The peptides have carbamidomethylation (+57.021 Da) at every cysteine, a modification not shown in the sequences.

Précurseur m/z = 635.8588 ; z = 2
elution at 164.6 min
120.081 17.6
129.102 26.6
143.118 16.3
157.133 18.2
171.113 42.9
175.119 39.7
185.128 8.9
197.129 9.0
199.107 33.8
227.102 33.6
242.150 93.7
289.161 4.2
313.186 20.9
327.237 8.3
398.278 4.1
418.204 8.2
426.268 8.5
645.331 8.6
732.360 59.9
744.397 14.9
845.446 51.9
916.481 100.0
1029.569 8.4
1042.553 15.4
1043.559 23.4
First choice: GLAIALSNLEGGR
Match probability: 0.99
Modifications: none; Chemical formula: C54H95N17O18; Error: -0.8 ppm; Share of listed intensity explained: 70%; Bonds covered: 9 of 12; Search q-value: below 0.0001; Source protein: 3-sulfinopropanoyl-CoA desulfinase (PP_3492, Q88H69); Taxon: Pseudomonas putida; Precursor neutral mass: 1269.703 Da
Fragment assignments:
- 143.118: a2
- 157.133: int(LA-CO)
- 171.113: b2
- 175.119: y1
- 185.128: int(LA)
- 242.150: b3
- 289.161: y3
- 398.278: a5
- 418.204: y4
- 426.268: b5
- 645.331: y6
- 732.360: y7
- 845.446: y8
- 916.481: y9
- 1029.569: y10

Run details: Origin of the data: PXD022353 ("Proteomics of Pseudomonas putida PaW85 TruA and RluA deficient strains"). The sample under study is from Pseudomonas putida KT2440. The sample: strain: PaW85 (KT2440 isogenic); material: whole cells; genotype: truA deletion; medium: M9 glucose + casamino acids; time: mid-log phase. The protease here was trypsin. Spectra from LTQ Orbitrap XL.